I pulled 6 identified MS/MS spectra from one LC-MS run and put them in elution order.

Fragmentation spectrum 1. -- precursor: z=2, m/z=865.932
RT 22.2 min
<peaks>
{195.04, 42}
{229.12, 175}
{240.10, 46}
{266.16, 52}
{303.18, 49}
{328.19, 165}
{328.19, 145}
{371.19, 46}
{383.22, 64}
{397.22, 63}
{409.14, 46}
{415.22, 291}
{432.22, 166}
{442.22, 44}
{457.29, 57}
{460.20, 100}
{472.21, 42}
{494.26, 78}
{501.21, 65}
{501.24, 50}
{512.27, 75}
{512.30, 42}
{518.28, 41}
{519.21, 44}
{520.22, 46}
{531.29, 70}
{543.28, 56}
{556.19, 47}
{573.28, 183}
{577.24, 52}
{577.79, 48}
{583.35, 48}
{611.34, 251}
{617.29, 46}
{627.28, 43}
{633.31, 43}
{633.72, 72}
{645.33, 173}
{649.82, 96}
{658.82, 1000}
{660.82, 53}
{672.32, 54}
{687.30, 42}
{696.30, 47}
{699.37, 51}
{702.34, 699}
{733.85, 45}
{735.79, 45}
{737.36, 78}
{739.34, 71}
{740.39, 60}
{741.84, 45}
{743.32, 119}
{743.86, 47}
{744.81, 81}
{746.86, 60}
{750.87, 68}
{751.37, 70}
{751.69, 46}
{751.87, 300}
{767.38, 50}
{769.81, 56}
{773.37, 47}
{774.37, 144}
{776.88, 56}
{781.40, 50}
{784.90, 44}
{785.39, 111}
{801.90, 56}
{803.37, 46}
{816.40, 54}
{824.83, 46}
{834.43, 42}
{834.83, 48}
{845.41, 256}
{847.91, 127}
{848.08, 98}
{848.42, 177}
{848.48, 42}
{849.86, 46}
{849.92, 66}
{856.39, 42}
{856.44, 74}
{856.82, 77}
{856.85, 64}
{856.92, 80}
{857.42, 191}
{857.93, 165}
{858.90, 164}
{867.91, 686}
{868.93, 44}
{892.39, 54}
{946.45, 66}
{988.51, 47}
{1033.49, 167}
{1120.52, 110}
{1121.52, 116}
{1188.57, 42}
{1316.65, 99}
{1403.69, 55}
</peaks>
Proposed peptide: VEVSPVSSTAENVEQR
ID confidence: 99%
Elemental formula: C71H119N21O29
Cleavages seen: 14 of 15
Precursor neutral mass: 1729.849 Da
Peak identities:
- y2, 303.18
- y3, 432.22
- y4, 531.29
- y5, 645.33
- y6, 774.37
- y7, 845.41
- y8, 946.45
- y9, 1033.49
- y10, 1120.52
- y12, 1316.65
- y12²⁺, 658.82
- y13, 1403.69
- y13²⁺, 702.34
- y14²⁺, 751.87
- y15²⁺, 816.40
- b2, 229.12
- b3, 328.19
- b4, 415.22
- b5, 512.27
- b6, 611.34
- y12-H2O²⁺, 649.82
- b5-H2O, 494.26
- precursor-H2O²⁺, 856.92
- precursor-NH3²⁺, 857.42
- internal-SPVS, 371.19
- internal-ENVE, 472.21
- y10 13C, 1121.52

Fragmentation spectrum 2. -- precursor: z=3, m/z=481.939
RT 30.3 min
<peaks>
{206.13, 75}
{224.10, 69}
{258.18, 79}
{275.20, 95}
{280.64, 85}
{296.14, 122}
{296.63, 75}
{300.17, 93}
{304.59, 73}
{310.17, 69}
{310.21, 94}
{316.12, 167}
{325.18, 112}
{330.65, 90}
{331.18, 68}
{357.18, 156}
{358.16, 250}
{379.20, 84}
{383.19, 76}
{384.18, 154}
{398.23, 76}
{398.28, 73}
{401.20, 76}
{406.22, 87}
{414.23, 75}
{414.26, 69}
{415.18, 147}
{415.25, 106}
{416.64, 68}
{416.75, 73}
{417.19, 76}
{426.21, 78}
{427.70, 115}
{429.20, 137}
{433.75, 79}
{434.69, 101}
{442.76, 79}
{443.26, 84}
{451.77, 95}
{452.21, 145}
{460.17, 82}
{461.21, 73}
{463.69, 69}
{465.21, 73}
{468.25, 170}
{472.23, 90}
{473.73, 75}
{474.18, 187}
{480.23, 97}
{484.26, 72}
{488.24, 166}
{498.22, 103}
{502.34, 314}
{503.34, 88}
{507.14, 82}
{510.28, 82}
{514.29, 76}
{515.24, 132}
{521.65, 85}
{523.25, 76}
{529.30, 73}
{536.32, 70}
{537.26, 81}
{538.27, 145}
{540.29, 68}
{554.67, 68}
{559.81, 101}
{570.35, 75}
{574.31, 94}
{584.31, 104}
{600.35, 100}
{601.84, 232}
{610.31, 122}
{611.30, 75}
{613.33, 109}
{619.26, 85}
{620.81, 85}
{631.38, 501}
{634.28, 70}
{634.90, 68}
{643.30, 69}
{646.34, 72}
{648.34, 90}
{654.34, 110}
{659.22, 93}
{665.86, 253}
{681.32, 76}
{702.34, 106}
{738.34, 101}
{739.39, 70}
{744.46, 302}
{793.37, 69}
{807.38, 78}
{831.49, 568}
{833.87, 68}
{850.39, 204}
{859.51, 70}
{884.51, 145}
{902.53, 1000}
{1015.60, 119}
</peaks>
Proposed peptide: IEDAIASLENIKK
ID confidence: 99%
Elemental formula: C63H110N16O22
Cleavages seen: 9 of 12
Precursor neutral mass: 1442.795 Da
Peak identities:
- y2, 275.20
- y4, 502.34
- y5, 631.38
- y6, 744.46
- y7, 831.49
- y8, 902.53
- y8²⁺, 451.77
- y9, 1015.60
- y12²⁺, 665.86
- b3, 358.16
- b4, 429.20
- b6, 613.33
- y2-NH3, 258.18
- y8-H2O, 884.51
- y8-H2O²⁺, 442.76
- y8-NH3²⁺, 443.26
- a4, 401.20
- internal-EDA, 316.12
- internal-LEN, 357.18

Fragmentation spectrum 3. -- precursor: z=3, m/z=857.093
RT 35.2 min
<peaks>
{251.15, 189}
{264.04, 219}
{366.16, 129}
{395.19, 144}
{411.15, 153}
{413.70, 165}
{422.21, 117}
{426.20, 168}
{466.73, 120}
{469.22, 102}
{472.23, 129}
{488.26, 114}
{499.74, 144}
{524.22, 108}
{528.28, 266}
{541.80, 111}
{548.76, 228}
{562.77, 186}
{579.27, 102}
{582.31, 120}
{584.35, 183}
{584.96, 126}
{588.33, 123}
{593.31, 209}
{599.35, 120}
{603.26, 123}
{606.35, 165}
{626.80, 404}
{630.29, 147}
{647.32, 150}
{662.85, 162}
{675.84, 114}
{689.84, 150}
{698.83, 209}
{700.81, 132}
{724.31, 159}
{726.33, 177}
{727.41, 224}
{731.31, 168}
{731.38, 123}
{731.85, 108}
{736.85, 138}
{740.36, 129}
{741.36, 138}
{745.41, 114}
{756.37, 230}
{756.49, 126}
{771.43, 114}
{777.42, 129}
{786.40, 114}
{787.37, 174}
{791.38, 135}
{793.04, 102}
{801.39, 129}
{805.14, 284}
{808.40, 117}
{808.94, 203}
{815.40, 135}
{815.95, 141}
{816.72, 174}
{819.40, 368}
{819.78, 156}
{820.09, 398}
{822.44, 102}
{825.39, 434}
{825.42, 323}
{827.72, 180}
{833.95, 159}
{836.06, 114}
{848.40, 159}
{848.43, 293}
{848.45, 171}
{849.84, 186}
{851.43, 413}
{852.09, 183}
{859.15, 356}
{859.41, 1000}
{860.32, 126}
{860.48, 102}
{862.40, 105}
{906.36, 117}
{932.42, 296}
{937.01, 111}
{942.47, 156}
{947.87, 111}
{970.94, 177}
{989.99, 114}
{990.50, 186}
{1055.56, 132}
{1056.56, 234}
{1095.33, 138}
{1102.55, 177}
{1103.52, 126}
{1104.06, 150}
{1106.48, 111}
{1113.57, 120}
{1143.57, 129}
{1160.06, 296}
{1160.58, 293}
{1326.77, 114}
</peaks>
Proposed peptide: LHDAGVYSVLVYQETYHQGVYK
ID confidence: 90%
Elemental formula: C119H173N29O35
Cleavages seen: 11 of 21
Precursor neutral mass: 2568.257 Da
Peak identities:
- y6, 731.38
- y9²⁺, 562.77
- y10²⁺, 626.80
- y19²⁺, 1102.55
- y20²⁺, 1160.06
- y21³⁺, 819.40
- b2, 251.15
- b6, 593.31
- b7, 756.37
- b8²⁺, 422.21
- b9, 942.47
- b10, 1055.56
- b10²⁺, 528.28
- b8-H2O, 825.39
- precursor-NH3³⁺, 851.43

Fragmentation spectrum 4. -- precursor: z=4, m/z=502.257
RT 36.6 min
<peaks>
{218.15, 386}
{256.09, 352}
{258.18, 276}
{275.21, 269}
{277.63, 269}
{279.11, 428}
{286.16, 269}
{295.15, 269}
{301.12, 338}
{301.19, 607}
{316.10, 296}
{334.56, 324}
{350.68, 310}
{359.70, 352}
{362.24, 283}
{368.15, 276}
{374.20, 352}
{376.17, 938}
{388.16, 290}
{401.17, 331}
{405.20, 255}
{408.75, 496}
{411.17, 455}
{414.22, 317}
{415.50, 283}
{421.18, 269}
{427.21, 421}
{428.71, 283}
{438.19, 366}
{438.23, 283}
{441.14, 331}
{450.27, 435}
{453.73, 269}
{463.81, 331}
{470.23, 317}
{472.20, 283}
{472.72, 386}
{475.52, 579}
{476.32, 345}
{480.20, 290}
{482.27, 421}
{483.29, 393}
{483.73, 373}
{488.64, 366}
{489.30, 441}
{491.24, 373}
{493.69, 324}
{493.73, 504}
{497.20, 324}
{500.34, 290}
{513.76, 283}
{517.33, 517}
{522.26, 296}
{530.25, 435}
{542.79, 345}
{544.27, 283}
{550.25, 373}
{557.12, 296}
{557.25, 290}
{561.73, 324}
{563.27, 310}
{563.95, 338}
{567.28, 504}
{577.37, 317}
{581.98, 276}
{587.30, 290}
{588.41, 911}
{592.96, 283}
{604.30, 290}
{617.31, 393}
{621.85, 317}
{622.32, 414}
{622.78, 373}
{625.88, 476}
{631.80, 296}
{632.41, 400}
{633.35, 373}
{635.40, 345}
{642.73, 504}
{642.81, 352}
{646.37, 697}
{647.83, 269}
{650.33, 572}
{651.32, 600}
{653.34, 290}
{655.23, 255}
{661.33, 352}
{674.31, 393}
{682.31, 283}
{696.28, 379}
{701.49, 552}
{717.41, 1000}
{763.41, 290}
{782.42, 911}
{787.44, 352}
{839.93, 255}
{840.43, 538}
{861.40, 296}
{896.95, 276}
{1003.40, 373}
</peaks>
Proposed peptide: AAANDESFREVVAEIEKK
ID confidence: 90%
Elemental formula: C86H140N24O31
Cleavages seen: 7 of 17
Precursor neutral mass: 2004.999 Da
Peak identities:
- y2, 275.21
- y4, 517.33
- y5, 646.37
- y6, 717.41
- y13²⁺, 782.42
- y14²⁺, 839.93
- y15²⁺, 896.95
- y2-NH3, 258.18

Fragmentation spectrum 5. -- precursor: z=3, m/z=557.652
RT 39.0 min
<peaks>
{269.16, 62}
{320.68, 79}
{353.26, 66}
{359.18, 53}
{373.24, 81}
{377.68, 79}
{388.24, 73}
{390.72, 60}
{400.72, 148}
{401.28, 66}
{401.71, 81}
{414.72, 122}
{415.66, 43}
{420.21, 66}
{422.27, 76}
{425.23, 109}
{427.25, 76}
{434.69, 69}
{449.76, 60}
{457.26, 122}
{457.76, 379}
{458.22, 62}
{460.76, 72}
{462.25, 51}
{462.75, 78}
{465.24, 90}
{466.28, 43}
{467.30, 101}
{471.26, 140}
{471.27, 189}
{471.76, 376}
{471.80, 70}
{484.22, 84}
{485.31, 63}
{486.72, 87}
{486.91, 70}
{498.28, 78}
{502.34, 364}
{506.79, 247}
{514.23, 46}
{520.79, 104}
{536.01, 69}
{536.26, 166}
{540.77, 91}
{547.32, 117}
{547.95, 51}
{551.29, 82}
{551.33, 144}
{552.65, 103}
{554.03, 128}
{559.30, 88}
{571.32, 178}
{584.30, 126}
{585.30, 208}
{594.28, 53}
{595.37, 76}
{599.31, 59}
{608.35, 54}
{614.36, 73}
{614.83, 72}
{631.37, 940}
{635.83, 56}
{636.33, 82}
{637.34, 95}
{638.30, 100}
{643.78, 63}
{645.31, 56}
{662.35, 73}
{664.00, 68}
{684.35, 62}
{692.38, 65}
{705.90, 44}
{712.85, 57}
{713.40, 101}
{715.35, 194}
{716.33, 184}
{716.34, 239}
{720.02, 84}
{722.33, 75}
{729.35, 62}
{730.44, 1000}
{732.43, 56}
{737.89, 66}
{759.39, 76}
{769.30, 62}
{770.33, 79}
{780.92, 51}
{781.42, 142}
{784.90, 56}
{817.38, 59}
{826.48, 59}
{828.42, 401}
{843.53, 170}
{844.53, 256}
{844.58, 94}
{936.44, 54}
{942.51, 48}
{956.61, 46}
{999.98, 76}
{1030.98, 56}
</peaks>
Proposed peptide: DKKPDMILVETIIR
ID confidence: 99%
Elemental formula: C74H131N19O22S
Cleavages seen: 8 of 13
Precursor neutral mass: 1669.934 Da
Peak identities:
- y3, 401.28
- y4, 502.34
- y5, 631.37
- y6, 730.44
- y7, 843.53
- y7²⁺, 422.27
- y8, 956.61
- b5, 584.30
- b6, 715.35
- b7, 828.42
- b7²⁺, 414.72
- b8²⁺, 471.26
- b9²⁺, 520.79
- b10²⁺, 585.30
- b11²⁺, 635.83
- b12²⁺, 692.38
- y4-NH3, 485.31
- y5-NH3, 614.36
- y12-NH3²⁺, 705.90
- b8-H2O²⁺, 462.25
- b8-NH3²⁺, 462.75
- b11²⁺ 13C, 636.33

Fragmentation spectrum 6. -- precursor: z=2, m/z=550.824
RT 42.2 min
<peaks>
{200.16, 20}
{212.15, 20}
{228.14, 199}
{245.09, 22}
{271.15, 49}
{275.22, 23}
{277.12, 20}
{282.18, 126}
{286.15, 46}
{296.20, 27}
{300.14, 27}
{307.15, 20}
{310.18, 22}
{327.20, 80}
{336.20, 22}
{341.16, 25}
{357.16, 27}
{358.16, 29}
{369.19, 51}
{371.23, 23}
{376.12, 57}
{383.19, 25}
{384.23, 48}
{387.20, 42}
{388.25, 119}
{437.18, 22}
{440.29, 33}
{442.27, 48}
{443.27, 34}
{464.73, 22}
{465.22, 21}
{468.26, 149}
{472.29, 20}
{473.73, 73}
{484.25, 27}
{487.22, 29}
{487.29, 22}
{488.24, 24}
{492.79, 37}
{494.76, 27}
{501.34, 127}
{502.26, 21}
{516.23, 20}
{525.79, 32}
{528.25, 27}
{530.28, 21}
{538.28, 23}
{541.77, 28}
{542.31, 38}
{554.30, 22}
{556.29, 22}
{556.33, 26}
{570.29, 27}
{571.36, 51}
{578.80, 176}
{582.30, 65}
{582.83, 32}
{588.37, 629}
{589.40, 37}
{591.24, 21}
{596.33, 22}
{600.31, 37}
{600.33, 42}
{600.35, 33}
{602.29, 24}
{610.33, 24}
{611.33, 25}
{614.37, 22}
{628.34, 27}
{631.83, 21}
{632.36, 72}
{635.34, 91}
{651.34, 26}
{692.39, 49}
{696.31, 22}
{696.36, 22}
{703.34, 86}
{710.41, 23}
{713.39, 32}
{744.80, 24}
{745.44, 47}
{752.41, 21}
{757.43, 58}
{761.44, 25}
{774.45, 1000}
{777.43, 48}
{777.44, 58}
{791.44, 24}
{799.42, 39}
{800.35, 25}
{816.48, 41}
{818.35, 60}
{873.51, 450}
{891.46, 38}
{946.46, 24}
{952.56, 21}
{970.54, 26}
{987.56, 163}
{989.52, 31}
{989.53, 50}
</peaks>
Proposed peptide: LNVWSLLQK
ID confidence: 99%
Elemental formula: C52H85N13O13
Cleavages seen: 6 of 8
Precursor neutral mass: 1099.633 Da
Peak identities:
- y3, 388.25
- y4, 501.34
- y5, 588.37
- y6, 774.45
- y7, 873.51
- y8, 987.56
- b2, 228.14
- b3, 327.20
- b5, 600.31
- b6, 713.39
- y3-NH3, 371.23
- y6-NH3, 757.43
- y8-NH3, 970.54
- b3-NH3, 310.18
- b5-H2O, 582.30
- b6-NH3, 696.36
- precursor-NH3²⁺, 542.31
- internal-VW, 286.15
- internal-WSL-H2O, 369.19
- internal-WSL, 387.20
- internal-NVWS, 487.22

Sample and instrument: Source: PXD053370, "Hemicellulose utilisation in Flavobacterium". Biological source: Flavobacterium sp. F52. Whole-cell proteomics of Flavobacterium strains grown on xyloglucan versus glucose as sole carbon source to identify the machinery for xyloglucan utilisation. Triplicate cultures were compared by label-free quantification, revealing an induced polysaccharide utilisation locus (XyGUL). Sample conditions: strain: DSM2064 (UW101); material: whole cells; medium: minimal A medium with xyloglucan. The peptides come from proteins digested with trypsin. What were the spectra measured on? Orbitrap Fusion.